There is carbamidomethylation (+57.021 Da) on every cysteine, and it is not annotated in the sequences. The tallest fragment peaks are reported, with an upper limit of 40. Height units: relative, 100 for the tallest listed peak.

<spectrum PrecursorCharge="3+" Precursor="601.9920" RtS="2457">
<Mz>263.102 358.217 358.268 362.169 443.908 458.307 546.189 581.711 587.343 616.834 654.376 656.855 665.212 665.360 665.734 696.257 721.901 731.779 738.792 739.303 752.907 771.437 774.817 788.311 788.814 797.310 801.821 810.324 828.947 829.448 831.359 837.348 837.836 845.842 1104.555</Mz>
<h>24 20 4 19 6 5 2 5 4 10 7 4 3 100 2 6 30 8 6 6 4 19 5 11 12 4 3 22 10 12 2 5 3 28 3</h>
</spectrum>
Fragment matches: 458.307 = y4, 616.834 = y11++, 665.360 = y12++ +P, 721.901 = y13++ +L, 771.437 = y14++ +V, 828.947 = y15++ +D, 263.102 = b2 +FD, 362.169 = b3 +V, 829.448 = y15++ isotope
Interpretation: FDVLPPEGLNLEAVLR + a sodium ion in place of a proton (+21.982 Da) (site open) (0.90)
Protein's organism: Myxococcus xanthus
Precursor neutral mass: 1802.954 Da

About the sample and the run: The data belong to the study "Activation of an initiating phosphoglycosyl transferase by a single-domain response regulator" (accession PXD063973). This one is from Myxococcus xanthus DK 1622. The sample: strain: DK1622 background; material: cells. Proteins were proteolysed with trypsin. Note that the data were acquired on Orbitrap Exploris 480 with HCD fragmentation.